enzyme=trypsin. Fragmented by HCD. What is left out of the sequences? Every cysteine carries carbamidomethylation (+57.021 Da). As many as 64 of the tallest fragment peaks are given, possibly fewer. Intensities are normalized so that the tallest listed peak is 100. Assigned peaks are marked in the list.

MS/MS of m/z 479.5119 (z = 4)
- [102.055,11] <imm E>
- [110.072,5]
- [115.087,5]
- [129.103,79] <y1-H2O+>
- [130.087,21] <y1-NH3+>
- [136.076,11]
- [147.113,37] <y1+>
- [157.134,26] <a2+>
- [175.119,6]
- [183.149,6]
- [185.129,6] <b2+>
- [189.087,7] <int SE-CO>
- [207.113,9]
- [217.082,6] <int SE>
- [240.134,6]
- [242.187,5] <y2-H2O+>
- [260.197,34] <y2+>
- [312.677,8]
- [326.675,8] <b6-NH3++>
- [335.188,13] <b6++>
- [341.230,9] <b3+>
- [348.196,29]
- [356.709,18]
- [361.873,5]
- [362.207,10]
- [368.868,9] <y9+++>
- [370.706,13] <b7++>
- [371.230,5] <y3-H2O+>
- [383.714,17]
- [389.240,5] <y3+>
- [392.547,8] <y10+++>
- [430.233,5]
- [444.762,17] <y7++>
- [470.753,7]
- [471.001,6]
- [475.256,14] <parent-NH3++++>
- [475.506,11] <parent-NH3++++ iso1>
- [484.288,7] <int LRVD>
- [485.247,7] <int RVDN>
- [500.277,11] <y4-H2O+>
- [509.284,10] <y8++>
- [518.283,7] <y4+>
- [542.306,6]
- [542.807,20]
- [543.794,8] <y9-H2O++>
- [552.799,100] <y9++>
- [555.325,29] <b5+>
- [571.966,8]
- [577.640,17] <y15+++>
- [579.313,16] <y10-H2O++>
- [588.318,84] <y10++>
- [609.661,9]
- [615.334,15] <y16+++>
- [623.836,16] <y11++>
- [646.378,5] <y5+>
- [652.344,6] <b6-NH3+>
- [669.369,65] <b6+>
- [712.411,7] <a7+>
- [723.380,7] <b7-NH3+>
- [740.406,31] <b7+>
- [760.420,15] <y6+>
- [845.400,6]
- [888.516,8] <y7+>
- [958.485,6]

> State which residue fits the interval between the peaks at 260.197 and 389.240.
The interval measures 129.043 and matches glutamate (E), residue mass 129.043.

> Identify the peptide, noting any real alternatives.
1) ALRVDNAASEKNKEELK | 99%

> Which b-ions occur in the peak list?
b2, b3, b5, b6 and b7.

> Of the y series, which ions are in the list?
y1, y2, y3, y4, y5, y6, y7, y8, y9, y10, y11, y15 and y16.